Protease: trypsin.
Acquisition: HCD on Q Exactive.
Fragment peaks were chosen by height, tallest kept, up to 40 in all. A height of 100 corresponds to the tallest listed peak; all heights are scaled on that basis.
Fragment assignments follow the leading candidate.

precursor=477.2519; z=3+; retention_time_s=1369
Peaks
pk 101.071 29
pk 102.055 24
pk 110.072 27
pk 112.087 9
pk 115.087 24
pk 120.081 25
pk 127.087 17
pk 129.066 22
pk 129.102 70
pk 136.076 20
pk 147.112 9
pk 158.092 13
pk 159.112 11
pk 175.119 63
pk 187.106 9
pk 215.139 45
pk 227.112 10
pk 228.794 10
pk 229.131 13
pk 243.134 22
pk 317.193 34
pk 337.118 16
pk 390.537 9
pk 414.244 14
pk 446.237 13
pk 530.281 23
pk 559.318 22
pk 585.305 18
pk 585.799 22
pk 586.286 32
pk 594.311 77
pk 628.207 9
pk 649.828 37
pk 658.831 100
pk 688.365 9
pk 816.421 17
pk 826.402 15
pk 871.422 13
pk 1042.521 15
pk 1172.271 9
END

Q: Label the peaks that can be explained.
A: 175.119 -> y1 | 317.193 -> y3 | 446.237 -> y4 | 559.318 -> y5 | 688.365 -> y6 | 816.421 -> y7 | 530.281 -> y9²⁺ | 594.311 -> y10²⁺ | 658.831 -> y11²⁺ | 243.134 -> b2 | 871.422 -> b7 | 158.092 -> y1-NH3 | 229.131 -> y2-NH3 | 1042.521 -> y9-NH3 | 585.305 -> y10-H2O²⁺ | 585.799 -> y10-NH3²⁺ | 649.828 -> y11-H2O²⁺ | 215.139 -> a2 | 101.071 -> immonium Q | 102.055 -> immonium E | 112.087 -> immonium R-NH3

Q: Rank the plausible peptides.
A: IEQSRQELEAAR
Est. probability: 99%
Next best: none

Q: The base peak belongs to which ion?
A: For m/z 658.831, the assignment is y11²⁺: the last 11 residues (EQSRQELEAAR), charge 2+.